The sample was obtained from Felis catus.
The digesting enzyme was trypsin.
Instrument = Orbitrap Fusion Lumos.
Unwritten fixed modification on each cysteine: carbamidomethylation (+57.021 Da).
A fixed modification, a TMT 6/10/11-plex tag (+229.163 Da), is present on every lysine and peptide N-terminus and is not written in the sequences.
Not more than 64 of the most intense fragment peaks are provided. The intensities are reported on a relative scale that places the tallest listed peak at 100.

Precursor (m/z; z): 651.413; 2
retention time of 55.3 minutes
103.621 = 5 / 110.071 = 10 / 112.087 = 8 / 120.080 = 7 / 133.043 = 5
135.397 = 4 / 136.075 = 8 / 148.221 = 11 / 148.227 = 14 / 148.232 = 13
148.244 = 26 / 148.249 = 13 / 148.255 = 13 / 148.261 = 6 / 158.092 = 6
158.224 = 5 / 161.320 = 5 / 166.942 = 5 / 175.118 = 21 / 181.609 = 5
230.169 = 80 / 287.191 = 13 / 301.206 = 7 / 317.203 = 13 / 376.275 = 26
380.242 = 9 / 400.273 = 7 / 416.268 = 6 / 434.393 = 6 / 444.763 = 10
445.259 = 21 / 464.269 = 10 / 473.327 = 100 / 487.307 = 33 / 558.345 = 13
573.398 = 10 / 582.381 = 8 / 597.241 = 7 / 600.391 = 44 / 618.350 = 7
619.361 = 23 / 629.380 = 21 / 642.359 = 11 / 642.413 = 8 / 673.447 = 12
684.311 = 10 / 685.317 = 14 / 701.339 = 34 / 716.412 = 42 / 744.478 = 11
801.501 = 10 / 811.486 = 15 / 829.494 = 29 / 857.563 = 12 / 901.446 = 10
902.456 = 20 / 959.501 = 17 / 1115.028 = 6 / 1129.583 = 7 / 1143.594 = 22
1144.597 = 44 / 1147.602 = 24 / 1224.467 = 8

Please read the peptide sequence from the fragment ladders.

Precursor: m/z 651.413; charge: 2+; neutral mass: 1300.811 Da.

y ladder, starting at 19.018 for water plus a proton, read from the C-terminus:
y1 376.275: +357.257 = K(+229.16)
y2 473.327: +97.052 = P
y4 673.447: +200.120 = a gap consistent with L/I + S, or T + V
y5 744.478: +71.031 = A
y6 857.563: +113.085 = L/I
From the end of the y ladder to the whole peptide (MH+): 444.26 = a gap consistent with N + T, or Q + S, after taking off the terminal +229.16

The b ladder begins at 1.007 (a proton) and is read from the N-terminus:
b1 317.203: +316.196 = S with the terminal +229.16
b2 445.259: +128.056 = Q
b3 558.345: +113.086 = L/I
b4 629.380: +71.035 = A
b5 716.412: +87.032 = S
b6 829.494: +113.082 = L/I
Step from the last b ion to MH+ less water: 454.31 = a gap consistent with K(+229.16) + P

It matches SQLASIPK, which is 1300.812 Da by calculation. Note that the steps do not separate L from I.

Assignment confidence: 0.99
Assignments: 473.327 -> y2, 230.169 -> tag ion, 716.412 -> b5, 829.494 -> b6, 376.275 -> y1, 629.380 -> b4, 445.259 -> b2, 811.486 -> b6-18, 558.345 -> b3, 317.203 -> b1, 857.563 -> y6, 673.447 -> y4, 744.478 -> y5, 801.501 -> a6, 642.413 -> precursor-18^2